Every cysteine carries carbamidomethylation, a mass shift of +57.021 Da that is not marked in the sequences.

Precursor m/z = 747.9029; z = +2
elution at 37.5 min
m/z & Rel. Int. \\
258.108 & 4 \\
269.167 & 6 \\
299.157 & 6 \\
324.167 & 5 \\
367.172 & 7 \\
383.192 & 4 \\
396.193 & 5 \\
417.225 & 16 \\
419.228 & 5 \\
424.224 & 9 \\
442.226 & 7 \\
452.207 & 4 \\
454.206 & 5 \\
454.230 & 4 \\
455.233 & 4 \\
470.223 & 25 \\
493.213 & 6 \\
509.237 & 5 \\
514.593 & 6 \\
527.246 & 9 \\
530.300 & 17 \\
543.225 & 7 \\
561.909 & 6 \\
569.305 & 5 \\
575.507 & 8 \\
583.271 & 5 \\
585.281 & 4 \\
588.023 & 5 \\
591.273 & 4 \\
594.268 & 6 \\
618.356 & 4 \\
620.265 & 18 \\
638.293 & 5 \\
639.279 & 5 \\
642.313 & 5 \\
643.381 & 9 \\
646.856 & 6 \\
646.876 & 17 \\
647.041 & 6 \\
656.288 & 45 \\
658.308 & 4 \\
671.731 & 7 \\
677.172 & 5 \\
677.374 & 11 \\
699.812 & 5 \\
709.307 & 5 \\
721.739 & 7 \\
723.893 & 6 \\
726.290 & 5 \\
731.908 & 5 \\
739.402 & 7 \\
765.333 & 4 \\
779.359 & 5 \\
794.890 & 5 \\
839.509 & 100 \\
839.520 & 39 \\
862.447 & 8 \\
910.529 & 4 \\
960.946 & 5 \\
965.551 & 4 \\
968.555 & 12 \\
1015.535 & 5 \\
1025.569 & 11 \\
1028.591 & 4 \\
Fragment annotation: {"383.192": "internal DGPL", "417.225": "y4", "442.226": "a5", "452.207": "b5-18", "470.223": "b5", "509.237": "b6-18", "527.246": "b6", "530.300": "y5", "618.356": "y12^2", "643.381": "y6", "646.876": "y13^2", "656.288": "b7", "839.509": "y8", "968.555": "y9", "1025.569": "y10"}
Ranked matches:
1. SDGPLGEPVLINAGR (confidence 0.99)
Elemental formula: C64H107N19O22; Calculated monoisotopic mass: 1493.7838 Da; Error: +5.0 ppm; Intensity explained: 47%; Cleavages seen: 8 of 14; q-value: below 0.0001; From protein: D-isomer specific 2-hydroxyacid dehydrogenase family protein (BruAb1_0005, Q57G06); Location: 219-233; Organism: Brucella abortus; Precursor neutral mass: 1493.791 Da; Residues whose order the peaks leave open: S1-D2, P4-L5, P8-V9, N12-R15

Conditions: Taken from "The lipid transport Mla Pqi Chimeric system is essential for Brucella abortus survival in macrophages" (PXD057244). The sample material stems from Brucella abortus. Conditions of this sample: material: cell lysate; extract: Strep-tag affinity pull-down of MpcA (MagStrep XT beads). Enzyme used for proteolysis: trypsin. The instrument in this experiment was timsTOF Pro.